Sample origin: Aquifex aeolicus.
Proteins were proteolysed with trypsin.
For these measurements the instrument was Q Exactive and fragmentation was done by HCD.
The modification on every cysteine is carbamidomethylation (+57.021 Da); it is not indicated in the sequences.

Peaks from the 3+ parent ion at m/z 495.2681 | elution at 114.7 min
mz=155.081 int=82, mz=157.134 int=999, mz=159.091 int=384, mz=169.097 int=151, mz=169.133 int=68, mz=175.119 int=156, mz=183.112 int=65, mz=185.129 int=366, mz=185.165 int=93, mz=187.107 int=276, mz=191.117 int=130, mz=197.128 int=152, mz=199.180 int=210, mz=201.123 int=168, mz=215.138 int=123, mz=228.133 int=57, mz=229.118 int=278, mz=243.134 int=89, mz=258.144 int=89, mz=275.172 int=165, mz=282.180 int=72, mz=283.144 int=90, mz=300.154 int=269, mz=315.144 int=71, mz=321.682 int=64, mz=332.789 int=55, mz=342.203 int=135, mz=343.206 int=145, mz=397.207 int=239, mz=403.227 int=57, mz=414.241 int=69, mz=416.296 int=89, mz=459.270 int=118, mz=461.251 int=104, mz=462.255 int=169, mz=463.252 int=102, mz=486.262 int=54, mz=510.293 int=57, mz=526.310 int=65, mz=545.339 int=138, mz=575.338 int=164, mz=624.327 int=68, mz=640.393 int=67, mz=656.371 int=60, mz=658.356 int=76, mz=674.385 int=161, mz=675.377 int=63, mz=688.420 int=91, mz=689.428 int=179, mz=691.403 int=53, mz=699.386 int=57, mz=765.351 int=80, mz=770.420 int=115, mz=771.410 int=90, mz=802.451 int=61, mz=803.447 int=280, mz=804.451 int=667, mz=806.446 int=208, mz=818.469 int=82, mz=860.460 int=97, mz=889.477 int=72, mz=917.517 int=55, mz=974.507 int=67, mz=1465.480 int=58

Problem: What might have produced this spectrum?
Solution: PALDLNWEELRK
How sure: firm
Could also be: n/a

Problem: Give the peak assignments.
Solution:
159.09 → imm(W)
169.10 → b2
282.18 → b3
397.21 → b4
416.30 → y3
510.29 → b5
545.34 → y4
624.33 → b6
656.37 → y5-H2O
658.36 → y10++
674.39 → y5
860.46 → y6
974.51 → y7

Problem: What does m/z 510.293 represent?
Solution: m/z 510.293: b5, the first 5 residues (PALDL), charge 1+.

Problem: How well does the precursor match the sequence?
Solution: Since the calculated m/z is 495.2683, the error works out to -0.4 ppm.

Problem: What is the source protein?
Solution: GGDEF domain-containing protein (aq_387, O66708), residues 199 to 210.

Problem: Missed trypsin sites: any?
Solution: Yes: after R11 (1 in all).